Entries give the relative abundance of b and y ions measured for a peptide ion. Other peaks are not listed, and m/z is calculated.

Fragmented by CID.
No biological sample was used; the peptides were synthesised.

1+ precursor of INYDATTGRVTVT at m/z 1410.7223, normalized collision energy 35
632.373 (2) [y6+]
733.420 (2) [y7+]
834.468 (2) [y8+]
905.505 (100) [y9+]
992.480 (11) [b9+]
1020.532 (3) [y10+]
1091.548 (2) [b10+]
1183.595 (3) [y11+]
1192.596 (6) [b11+]
1291.664 (31) [b12+]
1297.638 (2) [y12+]

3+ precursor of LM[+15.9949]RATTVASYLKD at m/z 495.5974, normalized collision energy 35
261.127 (2) [b2+]
262.140 (8) [y2+]
269.647 (5) [y4++]
295.160 (7) [b5++]
313.163 (10) [y5++]
345.684 (9) [b6++]
348.682 (26) [y6++]
375.224 (28) [y3+]
395.218 (61) [b7++]
398.216 (12) [y7++]
417.228 (21) [b3+]
430.737 (36) [b8++]
448.740 (5) [y8++]
474.253 (73) [b9++]
488.265 (3) [b4+]
534.782 (1) [y10++]
538.287 (36) [y4+]
555.784 (13) [b10++]
589.313 (12) [b5+]
612.326 (26) [b11++]
612.833 (9) [y11++]
625.319 (94) [y5+]
676.374 (48) [b12++]
686.350 (7) [y12++]
690.360 (17) [b6+]
696.356 (100) [y6+]
789.429 (24) [b7+]
795.425 (10) [y7+]
860.466 (7) [b8+]
896.472 (4) [y8+]
947.498 (1) [b9+]
1110.561 (2) [b10+]
1223.645 (6) [b11+]
1224.658 (1) [y11+]

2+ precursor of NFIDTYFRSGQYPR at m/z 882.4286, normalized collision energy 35
272.172 (2) [y2+]
375.203 (2) [b3+]
435.235 (1) [y3+]
563.294 (1) [y4+]
587.294 (2) [y9++]
620.315 (4) [y5+]
637.817 (100) [y10++]
695.331 (3) [y11++]
707.347 (11) [y6+]
746.846 (1) [b12++]
825.407 (3) [y13++]
1057.510 (4) [b8+]
1144.542 (1) [b9+]
1329.622 (6) [b11+]
1492.686 (6) [b12+]
1589.738 (1) [b13+]

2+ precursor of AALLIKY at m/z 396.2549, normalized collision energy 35
143.081 (20) [b2+]
182.081 (94) [y1+]
256.166 (36) [b3+]
305.718 (17) [b6++]
310.176 (18) [y2+]
325.218 (56) [y5++]
360.736 (2) [y6++]
369.250 (51) [b4+]
423.260 (76) [y3+]
482.334 (73) [b5+]
536.344 (68) [y4+]
610.429 (100) [b6+]
649.428 (88) [y5+]
720.465 (3) [y6+]

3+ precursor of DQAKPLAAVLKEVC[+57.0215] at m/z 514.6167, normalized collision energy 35
179.048 (23) [y1+]
244.093 (7) [b2+]
278.117 (4) [y2+]
315.130 (4) [b3+]
324.673 (11) [y5++]
362.703 (5) [b7++]
374.207 (25) [y6++]
398.222 (29) [b8++]
407.159 (3) [y3+]
409.726 (11) [y7++]
443.225 (4) [b4+]
447.756 (100) [b9++]
504.298 (23) [b10++]
535.254 (68) [y4+]
568.345 (4) [b11++]
614.360 (3) [y11++]
632.867 (11) [b12++]
648.339 (100) [y5+]
649.879 (48) [y12++]
653.362 (3) [b6+]
682.401 (97) [b13++]
724.399 (15) [b7+]
747.407 (20) [y6+]
795.436 (57) [b8+]
818.444 (4) [y7+]
894.504 (17) [b9+]
1007.588 (4) [b10+]

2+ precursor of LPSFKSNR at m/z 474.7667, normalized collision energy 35
175.119 (5) [y1+]
211.144 (5) [b2+]
252.648 (2) [y4++]
289.162 (3) [y2+]
298.176 (3) [b3+]
326.182 (2) [y5++]
369.698 (36) [y6++]
376.194 (13) [y3+]
387.711 (1) [b7++]
418.225 (100) [y7++]
445.245 (6) [b4+]
504.289 (12) [y4+]
573.340 (4) [b5+]
651.357 (15) [y5+]
738.389 (25) [y6+]
774.414 (4) [b7+]
835.442 (3) [y7+]

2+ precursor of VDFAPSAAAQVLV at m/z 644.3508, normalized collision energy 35
215.103 (4) [b2+]
231.170 (22) [y2+]
330.239 (4) [y3+]
362.171 (8) [b3+]
433.208 (14) [b4+]
458.297 (9) [y4+]
529.334 (90) [y5+]
530.261 (17) [b5+]
600.372 (21) [y6+]
617.293 (12) [b6+]
671.409 (3) [y7+]
688.330 (13) [b7+]
758.441 (3) [y8+]
759.367 (14) [b8+]
830.404 (6) [b9+]
855.493 (29) [y9+]
926.531 (4) [y10+]
958.463 (27) [b10+]
1057.531 (100) [b11+]
1073.599 (3) [y11+]
1170.615 (5) [b12+]

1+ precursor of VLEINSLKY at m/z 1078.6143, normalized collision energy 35
310.176 (6) [y2+]
342.202 (18) [b3+]
423.260 (8) [y3+]
455.286 (17) [b4+]
510.292 (36) [y4+]
569.329 (22) [b5+]
624.335 (56) [y5+]
656.361 (93) [b6+]
737.419 (70) [y6+]
769.445 (100) [b7+]
866.462 (40) [y7+]
897.540 (44) [b8+]
979.546 (9) [y8+]

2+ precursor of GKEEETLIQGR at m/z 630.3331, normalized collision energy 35
186.124 (11) [b2+]
232.140 (14) [y2+]
315.166 (13) [b3+]
360.199 (41) [y3+]
408.732 (3) [y7++]
444.209 (11) [b4+]
473.283 (70) [y4+]
537.775 (6) [y9++]
573.251 (27) [b5+]
586.367 (41) [y5+]
601.822 (11) [y10++]
674.299 (14) [b6+]
687.415 (79) [y6+]
787.383 (37) [b7+]
816.457 (58) [y7+]
900.467 (38) [b8+]
945.500 (75) [y8+]
1028.526 (22) [b9+]
1074.543 (100) [y9+]
1085.547 (5) [b10+]

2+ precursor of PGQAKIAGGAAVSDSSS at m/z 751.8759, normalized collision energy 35
280.114 (1) [y3+]
283.140 (8) [b3+]
354.177 (12) [b4+]
395.141 (4) [y4+]
426.240 (1) [b10++]
461.759 (8) [b11++]
482.272 (29) [b5+]
511.293 (8) [b12++]
554.809 (6) [b13++]
575.291 (5) [y13++]
581.241 (14) [y6+]
595.356 (18) [b6+]
610.810 (5) [y14++]
612.323 (58) [b14++]
652.278 (18) [y7+]
655.839 (17) [b15++]
666.393 (38) [b7+]
674.839 (3) [y15++]
699.355 (100) [b16++]
703.350 (14) [y16++]
723.415 (31) [b8+]
780.337 (17) [y9+]
837.358 (22) [y10+]
851.473 (38) [b10+]
908.396 (18) [y11+]
922.510 (37) [b11+]
1021.579 (99) [b12+]
1108.611 (14) [b13+]
1149.575 (5) [y13+]
1220.612 (3) [y14+]
1223.638 (6) [b14+]
1310.670 (1) [b15+]

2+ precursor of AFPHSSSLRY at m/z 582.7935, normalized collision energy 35
182.081 (6) [y1+]
219.113 (1) [b2+]
314.148 (6) [b6++]
338.182 (4) [y2+]
356.685 (16) [y6++]
425.214 (5) [y7++]
451.266 (2) [y3+]
453.224 (3) [b4+]
473.741 (100) [y8++]
492.257 (54) [b9++]
538.298 (4) [y4+]
540.257 (4) [b5+]
547.275 (4) [y9++]
625.330 (3) [y5+]
712.362 (10) [y6+]
849.421 (3) [y7+]
946.474 (6) [y8+]
983.506 (3) [b9+]

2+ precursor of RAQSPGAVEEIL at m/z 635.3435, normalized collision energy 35
245.186 (3) [y2+]
356.204 (2) [b3+]
443.236 (6) [b4+]
448.733 (3) [b9++]
503.271 (4) [y4+]
513.254 (34) [b10++]
569.796 (100) [b11++]
597.310 (2) [b6+]
602.340 (4) [y5+]
668.347 (7) [b7+]
767.416 (11) [b8+]
827.451 (5) [y8+]
896.458 (4) [b9+]
914.483 (2) [y9+]
1025.501 (20) [b10+]

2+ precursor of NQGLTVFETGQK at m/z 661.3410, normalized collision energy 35
243.109 (26) [b2+]
300.130 (25) [b3+]
332.193 (7) [y3+]
413.214 (20) [b4+]
433.241 (17) [y4+]
514.262 (9) [b5+]
562.283 (20) [y5+]
604.320 (9) [y11++]
613.330 (11) [b6+]
709.352 (81) [y6+]
760.399 (4) [b7+]
808.420 (40) [y7+]
889.441 (5) [b8+]
909.468 (100) [y8+]
990.489 (4) [b9+]
1022.552 (14) [y9+]
1047.510 (1) [b10+]
1079.573 (88) [y10+]
1175.569 (4) [b11+]

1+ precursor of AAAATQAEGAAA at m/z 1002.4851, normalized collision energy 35
489.230 (1) [y6+]
514.262 (4) [b6+]
585.299 (5) [b7+]
617.289 (2) [y7+]
714.342 (13) [b8+]
718.337 (3) [y8+]
771.363 (17) [b9+]
789.374 (2) [y9+]
842.400 (86) [b10+]
860.411 (3) [y10+]
913.437 (100) [b11+]